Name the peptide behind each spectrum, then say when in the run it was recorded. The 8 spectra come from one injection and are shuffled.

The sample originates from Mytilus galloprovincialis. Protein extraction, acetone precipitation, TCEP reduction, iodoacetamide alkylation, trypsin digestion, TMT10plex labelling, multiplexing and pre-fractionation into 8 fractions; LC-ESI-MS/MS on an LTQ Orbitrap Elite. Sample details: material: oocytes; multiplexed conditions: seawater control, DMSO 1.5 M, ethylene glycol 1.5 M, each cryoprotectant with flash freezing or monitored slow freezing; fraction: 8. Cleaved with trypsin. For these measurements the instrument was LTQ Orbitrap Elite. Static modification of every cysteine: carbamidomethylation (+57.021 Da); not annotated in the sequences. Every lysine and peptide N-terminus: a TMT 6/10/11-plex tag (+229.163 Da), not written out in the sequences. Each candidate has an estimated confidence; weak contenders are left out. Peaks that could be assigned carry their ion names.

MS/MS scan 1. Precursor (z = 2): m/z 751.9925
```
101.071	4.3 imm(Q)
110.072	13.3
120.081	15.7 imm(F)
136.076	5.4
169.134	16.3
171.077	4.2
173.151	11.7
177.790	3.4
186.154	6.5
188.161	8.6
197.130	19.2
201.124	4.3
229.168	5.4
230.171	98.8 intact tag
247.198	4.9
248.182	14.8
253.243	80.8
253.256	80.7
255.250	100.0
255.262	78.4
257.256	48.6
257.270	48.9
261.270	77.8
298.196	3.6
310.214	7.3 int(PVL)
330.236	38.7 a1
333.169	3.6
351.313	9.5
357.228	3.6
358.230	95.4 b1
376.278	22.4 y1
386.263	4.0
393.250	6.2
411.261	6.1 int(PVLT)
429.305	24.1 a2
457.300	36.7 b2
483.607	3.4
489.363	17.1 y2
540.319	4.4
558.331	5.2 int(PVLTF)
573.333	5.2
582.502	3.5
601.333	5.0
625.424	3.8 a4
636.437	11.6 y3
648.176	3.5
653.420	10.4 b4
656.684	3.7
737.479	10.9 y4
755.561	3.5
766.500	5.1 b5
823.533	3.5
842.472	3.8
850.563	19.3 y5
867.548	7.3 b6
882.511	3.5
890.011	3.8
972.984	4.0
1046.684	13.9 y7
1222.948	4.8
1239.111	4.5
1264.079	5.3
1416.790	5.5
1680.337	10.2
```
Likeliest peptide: QVPVLTFLK 99%
RT: 158.1 min

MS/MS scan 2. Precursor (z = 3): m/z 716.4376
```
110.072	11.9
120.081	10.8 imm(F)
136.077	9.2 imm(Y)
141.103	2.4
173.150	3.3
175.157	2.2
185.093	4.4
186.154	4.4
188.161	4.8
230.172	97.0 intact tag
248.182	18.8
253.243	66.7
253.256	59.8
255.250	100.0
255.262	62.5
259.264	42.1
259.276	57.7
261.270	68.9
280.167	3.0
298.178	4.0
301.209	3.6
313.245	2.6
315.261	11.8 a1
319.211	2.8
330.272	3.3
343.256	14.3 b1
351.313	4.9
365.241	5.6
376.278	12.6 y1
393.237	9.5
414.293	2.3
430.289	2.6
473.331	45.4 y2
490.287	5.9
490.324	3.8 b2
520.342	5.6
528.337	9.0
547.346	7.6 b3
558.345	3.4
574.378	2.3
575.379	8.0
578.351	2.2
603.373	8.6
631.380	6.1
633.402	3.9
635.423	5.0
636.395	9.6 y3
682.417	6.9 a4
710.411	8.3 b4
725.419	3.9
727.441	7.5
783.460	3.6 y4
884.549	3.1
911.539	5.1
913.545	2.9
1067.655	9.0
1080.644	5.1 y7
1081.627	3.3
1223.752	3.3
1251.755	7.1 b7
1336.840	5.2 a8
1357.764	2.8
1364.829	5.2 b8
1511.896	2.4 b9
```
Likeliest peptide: LFGYKPSIFYPK 99%
RT: 149.4 min

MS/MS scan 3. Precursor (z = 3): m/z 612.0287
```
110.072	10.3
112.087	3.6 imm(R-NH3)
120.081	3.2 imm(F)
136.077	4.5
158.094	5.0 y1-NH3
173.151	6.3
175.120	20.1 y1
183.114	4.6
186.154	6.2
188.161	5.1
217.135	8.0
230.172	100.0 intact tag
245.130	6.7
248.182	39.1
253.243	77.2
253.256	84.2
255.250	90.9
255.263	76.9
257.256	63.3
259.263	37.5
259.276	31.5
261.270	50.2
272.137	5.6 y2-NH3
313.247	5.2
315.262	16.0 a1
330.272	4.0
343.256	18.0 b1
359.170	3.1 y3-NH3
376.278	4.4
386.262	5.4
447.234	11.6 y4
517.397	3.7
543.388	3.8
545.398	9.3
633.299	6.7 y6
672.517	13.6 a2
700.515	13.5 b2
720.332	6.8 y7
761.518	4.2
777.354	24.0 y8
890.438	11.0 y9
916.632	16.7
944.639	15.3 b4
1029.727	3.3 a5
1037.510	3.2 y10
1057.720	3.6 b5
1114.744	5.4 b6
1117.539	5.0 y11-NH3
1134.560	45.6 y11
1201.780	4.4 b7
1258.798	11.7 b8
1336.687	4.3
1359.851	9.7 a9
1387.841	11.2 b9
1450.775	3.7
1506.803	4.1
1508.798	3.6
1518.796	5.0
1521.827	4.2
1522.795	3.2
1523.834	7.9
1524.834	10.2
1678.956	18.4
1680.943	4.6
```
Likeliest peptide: LKPFLGSGEASNR 99%
RT: 101.6 min

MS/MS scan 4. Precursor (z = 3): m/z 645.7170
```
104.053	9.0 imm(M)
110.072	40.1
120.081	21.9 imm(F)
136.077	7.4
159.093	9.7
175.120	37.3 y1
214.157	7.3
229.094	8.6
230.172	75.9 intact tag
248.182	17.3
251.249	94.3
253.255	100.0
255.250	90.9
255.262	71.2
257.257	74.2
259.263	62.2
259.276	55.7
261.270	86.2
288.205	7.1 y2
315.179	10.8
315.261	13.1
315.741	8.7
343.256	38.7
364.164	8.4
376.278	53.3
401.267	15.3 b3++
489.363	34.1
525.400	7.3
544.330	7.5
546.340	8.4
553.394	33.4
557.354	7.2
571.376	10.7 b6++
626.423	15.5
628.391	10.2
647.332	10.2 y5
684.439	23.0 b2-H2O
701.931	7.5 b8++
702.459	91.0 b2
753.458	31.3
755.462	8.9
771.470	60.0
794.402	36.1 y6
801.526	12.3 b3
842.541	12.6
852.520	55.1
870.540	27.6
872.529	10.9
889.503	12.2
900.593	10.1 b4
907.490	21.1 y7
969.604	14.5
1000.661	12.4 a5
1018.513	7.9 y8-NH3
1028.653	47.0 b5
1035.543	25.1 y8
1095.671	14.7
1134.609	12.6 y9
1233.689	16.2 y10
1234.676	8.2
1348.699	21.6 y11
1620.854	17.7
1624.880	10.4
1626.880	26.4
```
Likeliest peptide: KDVVQIFNNMLR 99%
Apparently also in the isolation window: LPLMSVVIPEHIK [z=3] - y1 376.278, y2 489.363, b3 553.394, y3 626.423, y4 755.462, b5 771.470, y5 852.520, b6 870.540, b7 969.604
RT: 154.9 min

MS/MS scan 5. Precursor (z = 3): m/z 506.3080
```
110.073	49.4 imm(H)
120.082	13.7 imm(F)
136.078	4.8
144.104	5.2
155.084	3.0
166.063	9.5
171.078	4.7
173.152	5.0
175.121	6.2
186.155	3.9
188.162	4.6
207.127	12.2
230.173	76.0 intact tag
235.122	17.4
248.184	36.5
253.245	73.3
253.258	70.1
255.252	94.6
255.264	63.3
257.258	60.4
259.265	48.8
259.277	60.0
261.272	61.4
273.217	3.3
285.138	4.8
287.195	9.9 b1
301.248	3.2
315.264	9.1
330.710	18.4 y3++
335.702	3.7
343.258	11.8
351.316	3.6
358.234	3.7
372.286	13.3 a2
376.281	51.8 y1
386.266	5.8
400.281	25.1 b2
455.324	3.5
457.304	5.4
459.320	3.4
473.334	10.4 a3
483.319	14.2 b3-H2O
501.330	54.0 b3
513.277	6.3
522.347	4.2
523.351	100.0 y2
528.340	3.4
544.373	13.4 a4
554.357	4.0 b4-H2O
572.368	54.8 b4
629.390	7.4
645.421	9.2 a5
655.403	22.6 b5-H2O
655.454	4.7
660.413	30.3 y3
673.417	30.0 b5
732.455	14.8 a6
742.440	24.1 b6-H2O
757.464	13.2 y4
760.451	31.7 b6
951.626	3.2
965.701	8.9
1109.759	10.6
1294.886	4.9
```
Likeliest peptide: GLTATSPHFK 90%
RT: 89.0 min

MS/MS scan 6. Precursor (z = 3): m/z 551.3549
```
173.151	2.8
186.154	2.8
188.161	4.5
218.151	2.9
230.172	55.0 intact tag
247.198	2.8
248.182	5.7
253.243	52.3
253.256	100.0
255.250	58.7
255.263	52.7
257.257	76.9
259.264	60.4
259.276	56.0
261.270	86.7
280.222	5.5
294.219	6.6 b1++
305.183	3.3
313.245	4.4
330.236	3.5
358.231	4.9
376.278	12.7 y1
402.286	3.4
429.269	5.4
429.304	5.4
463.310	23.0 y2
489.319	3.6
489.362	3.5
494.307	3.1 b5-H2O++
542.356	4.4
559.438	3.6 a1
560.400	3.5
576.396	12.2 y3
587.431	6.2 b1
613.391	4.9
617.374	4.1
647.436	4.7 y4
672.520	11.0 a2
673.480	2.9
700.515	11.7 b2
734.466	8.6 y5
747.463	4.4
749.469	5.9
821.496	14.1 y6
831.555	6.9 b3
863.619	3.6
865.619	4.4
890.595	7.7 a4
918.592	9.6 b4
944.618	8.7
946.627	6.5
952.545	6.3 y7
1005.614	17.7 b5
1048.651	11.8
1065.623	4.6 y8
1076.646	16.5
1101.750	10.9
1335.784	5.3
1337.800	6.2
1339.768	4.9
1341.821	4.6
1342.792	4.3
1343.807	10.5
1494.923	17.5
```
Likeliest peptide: KIMSSALSK 99%
RT: 95.1 min

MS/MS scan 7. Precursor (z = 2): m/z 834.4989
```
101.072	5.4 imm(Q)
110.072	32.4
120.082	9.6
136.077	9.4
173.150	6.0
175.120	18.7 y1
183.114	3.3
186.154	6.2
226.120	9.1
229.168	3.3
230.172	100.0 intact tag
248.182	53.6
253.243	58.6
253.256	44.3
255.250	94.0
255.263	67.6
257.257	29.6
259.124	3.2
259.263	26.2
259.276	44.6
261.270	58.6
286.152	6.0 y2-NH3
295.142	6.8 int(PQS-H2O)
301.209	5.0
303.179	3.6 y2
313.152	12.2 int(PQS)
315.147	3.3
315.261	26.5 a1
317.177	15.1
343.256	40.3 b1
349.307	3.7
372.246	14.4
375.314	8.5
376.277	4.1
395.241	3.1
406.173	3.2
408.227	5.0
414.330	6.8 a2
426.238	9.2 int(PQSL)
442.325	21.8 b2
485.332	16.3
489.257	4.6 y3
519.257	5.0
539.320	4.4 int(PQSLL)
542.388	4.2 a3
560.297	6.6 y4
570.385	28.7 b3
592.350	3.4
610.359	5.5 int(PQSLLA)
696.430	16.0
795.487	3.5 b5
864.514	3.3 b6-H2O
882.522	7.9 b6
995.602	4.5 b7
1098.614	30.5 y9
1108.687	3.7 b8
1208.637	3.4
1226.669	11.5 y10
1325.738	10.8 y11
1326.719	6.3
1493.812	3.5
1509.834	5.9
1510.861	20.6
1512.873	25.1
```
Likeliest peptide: LVQPQSLLAWQR 99%
RT: 149.6 min

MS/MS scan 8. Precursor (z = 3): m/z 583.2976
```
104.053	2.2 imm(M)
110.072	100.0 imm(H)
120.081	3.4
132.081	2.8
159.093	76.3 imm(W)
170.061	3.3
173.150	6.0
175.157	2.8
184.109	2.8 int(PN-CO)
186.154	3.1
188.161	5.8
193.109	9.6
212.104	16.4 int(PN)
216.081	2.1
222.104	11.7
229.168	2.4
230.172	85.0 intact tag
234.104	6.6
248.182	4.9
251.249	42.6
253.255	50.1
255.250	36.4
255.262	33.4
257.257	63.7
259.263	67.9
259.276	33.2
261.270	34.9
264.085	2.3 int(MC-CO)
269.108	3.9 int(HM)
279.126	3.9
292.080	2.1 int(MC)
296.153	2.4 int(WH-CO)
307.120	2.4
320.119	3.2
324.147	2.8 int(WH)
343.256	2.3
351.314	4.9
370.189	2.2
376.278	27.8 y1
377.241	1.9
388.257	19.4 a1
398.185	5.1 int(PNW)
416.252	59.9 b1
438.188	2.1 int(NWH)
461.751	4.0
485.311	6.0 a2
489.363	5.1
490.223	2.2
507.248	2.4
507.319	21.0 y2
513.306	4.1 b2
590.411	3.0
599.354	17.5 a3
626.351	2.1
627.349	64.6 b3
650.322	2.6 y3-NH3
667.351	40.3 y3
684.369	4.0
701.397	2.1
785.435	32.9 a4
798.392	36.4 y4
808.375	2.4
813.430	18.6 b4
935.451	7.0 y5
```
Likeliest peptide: WPNWHMCMK 99%
RT: 124.9 min